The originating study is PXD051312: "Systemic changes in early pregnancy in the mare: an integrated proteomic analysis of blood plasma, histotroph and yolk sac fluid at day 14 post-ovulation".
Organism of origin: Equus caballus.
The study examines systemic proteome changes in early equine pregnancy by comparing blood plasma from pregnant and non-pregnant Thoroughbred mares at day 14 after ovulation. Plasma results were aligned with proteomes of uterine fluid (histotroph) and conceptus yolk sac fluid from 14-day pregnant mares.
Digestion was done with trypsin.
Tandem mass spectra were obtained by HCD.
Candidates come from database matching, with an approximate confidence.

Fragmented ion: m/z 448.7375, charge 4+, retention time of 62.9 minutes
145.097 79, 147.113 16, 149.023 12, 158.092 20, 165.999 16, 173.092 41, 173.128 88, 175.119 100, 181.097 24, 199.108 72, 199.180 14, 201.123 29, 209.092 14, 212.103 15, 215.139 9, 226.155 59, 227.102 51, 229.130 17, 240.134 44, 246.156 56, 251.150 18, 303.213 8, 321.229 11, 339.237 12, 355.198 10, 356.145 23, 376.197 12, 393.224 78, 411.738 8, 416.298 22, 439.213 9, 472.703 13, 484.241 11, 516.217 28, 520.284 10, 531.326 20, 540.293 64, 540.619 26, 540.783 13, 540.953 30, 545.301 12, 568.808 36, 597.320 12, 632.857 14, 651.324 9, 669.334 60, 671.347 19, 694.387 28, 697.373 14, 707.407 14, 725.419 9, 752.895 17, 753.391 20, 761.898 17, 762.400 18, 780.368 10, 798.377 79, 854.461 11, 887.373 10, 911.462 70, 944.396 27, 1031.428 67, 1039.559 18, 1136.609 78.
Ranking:
- ATPEEKPKLEEFFAR | confident
Modifications: none; Formula: C82H126N20O25; Matched intensity: 68%; Bonds covered: 13 of 14; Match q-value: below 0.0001
Peak annotations: 145.097 a2, 158.092 y1-NH3, 173.092 b2, 175.119 y1, 181.097 internal TP-H2O, 199.108 internal TP, 209.092 internal PE-H2O, 226.155 internal KP, 227.102 internal PE, 229.130 y2-NH3, 246.156 y2, 339.237 internal PKL, 355.198 internal EKP, 356.145 internal PEE, 376.197 y3-NH3, 393.224 y3, 484.241 internal PEEK, 520.284 y8++, 540.293 y4, 540.619 y13+++, 540.953 y13+++ 13C, 568.808 y9++, 597.320 internal PKLEE, 632.857 y10++, 651.324 y5-H2O, 669.334 y5, 697.373 y11++, 752.895 y12-H2O++, 753.391 y12-H2O++ 13C, 761.898 y12++, 762.400 y12++ 13C, 780.368 y6-H2O, 798.377 y6, 911.462 y7, 1039.559 y8, 1136.609 y9